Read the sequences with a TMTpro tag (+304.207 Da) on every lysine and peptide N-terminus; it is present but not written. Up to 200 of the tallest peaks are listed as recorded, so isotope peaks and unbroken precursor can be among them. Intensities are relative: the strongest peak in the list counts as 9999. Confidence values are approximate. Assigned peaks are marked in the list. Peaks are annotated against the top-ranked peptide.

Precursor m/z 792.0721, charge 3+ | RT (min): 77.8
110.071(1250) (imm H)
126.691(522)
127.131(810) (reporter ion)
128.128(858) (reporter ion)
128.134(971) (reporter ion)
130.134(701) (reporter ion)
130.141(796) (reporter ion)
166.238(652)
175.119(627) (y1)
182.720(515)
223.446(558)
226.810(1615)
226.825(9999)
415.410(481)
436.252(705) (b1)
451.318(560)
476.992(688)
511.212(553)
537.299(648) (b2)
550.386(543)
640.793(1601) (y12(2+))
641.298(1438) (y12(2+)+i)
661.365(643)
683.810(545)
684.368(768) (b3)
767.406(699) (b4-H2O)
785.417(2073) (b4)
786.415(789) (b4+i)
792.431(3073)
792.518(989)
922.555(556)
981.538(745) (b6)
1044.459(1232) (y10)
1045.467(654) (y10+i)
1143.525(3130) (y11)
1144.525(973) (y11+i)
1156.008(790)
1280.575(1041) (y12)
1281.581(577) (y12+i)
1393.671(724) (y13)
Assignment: MTFTPVLHVN[-17.0265]GDDVESAVR
Certainty: 0.65
Runners-up: none
Measured neutral mass: 2373.194 Da

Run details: The protein sample was treated with trypsin for digestion. The peptides were measured on Orbitrap Fusion Lumos.